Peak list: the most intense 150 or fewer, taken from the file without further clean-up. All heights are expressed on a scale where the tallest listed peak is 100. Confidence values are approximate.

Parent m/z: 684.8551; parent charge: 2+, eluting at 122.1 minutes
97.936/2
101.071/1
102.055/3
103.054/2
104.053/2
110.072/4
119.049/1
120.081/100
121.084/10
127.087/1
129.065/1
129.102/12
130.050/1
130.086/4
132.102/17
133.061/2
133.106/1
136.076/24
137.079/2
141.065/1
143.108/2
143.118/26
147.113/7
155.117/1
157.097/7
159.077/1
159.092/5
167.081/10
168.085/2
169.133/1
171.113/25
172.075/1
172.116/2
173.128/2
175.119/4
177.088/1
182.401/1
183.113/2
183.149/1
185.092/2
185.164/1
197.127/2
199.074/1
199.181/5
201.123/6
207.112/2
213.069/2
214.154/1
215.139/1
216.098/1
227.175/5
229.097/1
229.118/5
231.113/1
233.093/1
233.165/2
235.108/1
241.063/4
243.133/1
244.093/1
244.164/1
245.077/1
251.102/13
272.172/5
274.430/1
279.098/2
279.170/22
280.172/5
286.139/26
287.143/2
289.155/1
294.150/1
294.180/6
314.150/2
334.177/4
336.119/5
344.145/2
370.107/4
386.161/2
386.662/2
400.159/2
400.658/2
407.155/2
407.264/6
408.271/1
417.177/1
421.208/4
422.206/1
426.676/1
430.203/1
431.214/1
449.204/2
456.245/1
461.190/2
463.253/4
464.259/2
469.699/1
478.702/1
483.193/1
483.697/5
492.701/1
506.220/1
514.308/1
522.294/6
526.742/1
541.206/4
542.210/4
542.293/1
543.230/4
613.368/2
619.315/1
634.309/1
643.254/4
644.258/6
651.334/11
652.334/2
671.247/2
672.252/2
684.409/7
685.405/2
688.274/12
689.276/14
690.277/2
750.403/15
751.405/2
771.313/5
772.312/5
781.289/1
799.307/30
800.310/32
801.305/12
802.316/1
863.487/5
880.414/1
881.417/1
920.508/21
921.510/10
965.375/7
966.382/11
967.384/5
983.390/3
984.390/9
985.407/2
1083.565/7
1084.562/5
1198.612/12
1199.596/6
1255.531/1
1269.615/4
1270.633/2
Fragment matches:
102.055: E immonium
120.081: F immonium
121.084: F immonium iso1
129.102: y1-H2O
130.086: y1-NH3
136.076: Y immonium
137.079: Y immonium iso1
143.118: a2
147.113: y1
171.113: b2
172.116: b2 iso1
201.123: internal VE-CO
229.118: internal VE
245.077: internal ED
251.102: internal DY-CO
279.098: internal DY
286.139: b3
287.143: b3 iso1
294.180: y2
334.177: internal YGL
336.119: internal DYG
344.145: internal VED
407.155: internal ADYG
407.264: y3
408.271: y3 iso1
421.208: a4
449.204: b4
506.220: b5
522.294: y4
542.293: y9++
619.315: b6
634.309: y5-NH3
651.334: y5
652.334: y5 iso1
750.403: y6
751.405: y6 iso1
863.487: y7
920.508: y8
921.510: y8 iso1
1083.565: y9
1084.562: y9 iso1
1198.612: y10
1269.615: y11
Peptide candidates:
1) VADYGLVEDLFK [99%]
Elemental formula: C64H97N13O20
Calculated monoisotopic mass: 1367.6973 Da
Share of listed intensity explained: 51%
Cleavages seen: 11 of 11
Source protein: Electron transfer flavoprotein subunit alpha (NEMVEDRAFT_v1g181047, A7RR94)
Location: 318-329
Measured neutral mass: 1367.696 Da
Termini: one end was not made by the enzyme
Residues the ladder does not order: none

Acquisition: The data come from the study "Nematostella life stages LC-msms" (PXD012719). The origin of the sample is Nematostella vectensis. Enzyme used for proteolysis: trypsin. The instrument in this experiment was Q Exactive; ions were fragmented by HCD.